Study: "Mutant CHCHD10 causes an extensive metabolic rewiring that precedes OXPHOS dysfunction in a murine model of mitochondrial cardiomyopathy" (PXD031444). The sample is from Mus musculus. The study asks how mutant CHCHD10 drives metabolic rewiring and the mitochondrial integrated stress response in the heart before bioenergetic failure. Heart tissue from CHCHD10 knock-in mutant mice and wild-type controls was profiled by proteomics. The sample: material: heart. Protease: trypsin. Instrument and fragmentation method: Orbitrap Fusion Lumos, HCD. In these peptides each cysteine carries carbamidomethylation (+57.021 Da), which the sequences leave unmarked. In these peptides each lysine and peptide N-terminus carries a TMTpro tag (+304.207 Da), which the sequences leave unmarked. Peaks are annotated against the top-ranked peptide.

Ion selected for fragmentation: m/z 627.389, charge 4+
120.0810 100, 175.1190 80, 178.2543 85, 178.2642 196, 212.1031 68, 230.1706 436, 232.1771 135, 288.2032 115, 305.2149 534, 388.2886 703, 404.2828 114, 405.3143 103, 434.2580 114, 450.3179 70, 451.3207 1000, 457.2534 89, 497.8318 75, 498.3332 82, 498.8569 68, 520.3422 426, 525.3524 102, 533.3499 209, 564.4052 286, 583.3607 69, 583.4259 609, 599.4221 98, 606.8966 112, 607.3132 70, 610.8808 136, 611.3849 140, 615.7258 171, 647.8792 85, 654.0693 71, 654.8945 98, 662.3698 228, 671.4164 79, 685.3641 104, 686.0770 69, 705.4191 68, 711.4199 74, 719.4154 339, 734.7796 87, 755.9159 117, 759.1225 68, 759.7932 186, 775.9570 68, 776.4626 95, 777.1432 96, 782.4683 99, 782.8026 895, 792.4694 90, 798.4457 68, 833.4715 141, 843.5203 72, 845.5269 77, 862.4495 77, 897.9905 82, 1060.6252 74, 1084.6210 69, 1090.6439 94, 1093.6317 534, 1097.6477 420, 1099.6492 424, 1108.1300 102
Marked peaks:
305.2149 → tag ion
434.2580 → b1
451.3207 → y1
498.8569 → y3++
583.3607 → b5++
606.8966 → y5++
615.7258 → y8+++
647.8792 → b6++
654.0693 → y9+++
662.3698 → b3
671.4164 → y6++
686.0770 → b10+++
755.9159 → b8++
Best candidate: ELDKAESEIKK
Conf.: 0.98
Mods: only the fixed ones | Molecular formula: C87[13C]28H196N18[15N]8O33 | Backbone bonds with an ion: 7 of 10 | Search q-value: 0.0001 | Protein: Rab GTPase-activating protein 1 (Rabgap1, A2AWA9) | Protein's organism: Mus musculus | Observed mass: 2505.527 Da | Stretches of unproven order: K4-A5, S7-E8, I9-K10